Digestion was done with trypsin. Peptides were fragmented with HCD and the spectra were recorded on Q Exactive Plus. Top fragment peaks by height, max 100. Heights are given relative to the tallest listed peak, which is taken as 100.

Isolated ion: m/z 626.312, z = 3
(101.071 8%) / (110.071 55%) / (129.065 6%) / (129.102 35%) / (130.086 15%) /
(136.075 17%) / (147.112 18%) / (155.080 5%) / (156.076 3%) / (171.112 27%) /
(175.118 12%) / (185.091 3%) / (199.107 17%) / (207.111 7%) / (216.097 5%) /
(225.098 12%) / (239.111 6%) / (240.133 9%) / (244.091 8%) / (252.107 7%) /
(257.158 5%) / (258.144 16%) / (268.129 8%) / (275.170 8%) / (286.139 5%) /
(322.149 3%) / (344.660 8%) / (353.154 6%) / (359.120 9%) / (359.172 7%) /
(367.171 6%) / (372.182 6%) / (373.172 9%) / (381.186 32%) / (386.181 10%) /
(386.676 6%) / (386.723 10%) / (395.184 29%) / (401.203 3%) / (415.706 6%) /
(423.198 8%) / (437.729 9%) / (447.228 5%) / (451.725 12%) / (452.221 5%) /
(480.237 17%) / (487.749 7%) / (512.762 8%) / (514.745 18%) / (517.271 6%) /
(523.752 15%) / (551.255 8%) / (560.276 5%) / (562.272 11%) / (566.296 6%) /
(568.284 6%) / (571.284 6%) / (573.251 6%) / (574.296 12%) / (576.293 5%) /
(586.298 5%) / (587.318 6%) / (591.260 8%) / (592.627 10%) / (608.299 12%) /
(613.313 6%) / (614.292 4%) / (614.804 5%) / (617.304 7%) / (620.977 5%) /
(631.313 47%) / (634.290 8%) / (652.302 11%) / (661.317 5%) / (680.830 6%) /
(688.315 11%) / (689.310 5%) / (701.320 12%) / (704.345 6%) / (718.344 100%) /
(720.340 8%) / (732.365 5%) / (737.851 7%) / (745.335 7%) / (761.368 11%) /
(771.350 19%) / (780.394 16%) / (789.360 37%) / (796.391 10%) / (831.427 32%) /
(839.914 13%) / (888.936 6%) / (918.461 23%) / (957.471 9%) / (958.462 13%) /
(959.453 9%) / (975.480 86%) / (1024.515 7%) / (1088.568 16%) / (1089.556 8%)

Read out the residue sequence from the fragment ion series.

The 3+ precursor ion, m/z 626.312, has neutral mass 1875.914 Da.

y ladder (C-terminus first), start = water + proton (19.018):
y1 147.112: +128.094 = K
y2 275.170: +128.058 = Q
y4 517.271: +242.101 = a mass that would fit N + Q
y5 574.296: +57.025 = G
y6 631.313: +57.017 = G
y7 718.344: +87.031 = S
y8 831.427: +113.083 = L/I
y9 918.461: +87.034 = S
y10 975.480: +57.019 = G
y11 1088.568: +113.088 = L/I
From the final y ion to the whole peptide (MH+): 788.35 = a gap that this step does not resolve

b series, N-terminal residue first, counted from a proton (1.007):
b2 199.107: +198.100 = a mass that would fit P + T
b3 286.139: +87.032 = S
b4 423.198: +137.059 = H
b5 551.255: +128.057 = Q
b6 652.302: +101.047 = T
b7 789.360: +137.058 = H

So far the sequence reads {198.100}SHQTHLGSLSGG{242.101}QK, with masses in place of the unread parts. I and L are not distinguished.

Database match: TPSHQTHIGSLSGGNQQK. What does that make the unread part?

198.100 Da is TP, whose residues add up to 198.100.
242.101 Da is NQ, whose residues add up to 242.102.
Peptide mass: 1875.919 Da (calculated).

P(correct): 0.99
Peak assignments: 718.344 is y7, 975.480 is y10, 110.071 is H immonium, 631.313 is y6, 789.360 is b7, 129.102 is y1-18, 831.427 is y8, 395.184 is b7^2, 171.112 is a2, 918.461 is y9, 771.350 is b7-18, 514.745 is b10-18^2, 147.112 is y1, 199.107 is b2, 480.237 is b9^2, 1088.568 is y11, 258.144 is a3, 130.086 is y1-17, 523.752 is b10^2, 839.914 is y16^2, 958.462 is y10-17, 574.296 is y5, 451.725 is b8^2, 701.320 is y7-17, 225.098 is internal-SH, 652.302 is b6, 761.368 is a7, 688.315 is internal-PSHQTH, 386.181 is b7-18^2, 796.391 is y15^2, 592.627 is y17^3, 957.471 is y10-18, 551.255 is b5, 634.290 is b6-18, 423.198 is b4, 101.071 is Q immonium, 275.170 is y2, 268.129 is b3-18, 737.851 is b15^2, 613.313 is y12^2, 571.284 is b11-18^2, 517.271 is y4, 239.111 is internal-TH, 367.171 is internal-HQT, 353.154 is internal-SHQ, 680.830 is b14^2, 560.276 is y16^3, 614.804 is b12-18^2, 286.139 is b3, 257.158 is y2-18, 614.292 is y6-17, 185.091 is internal-PS, 322.149 is internal-PSH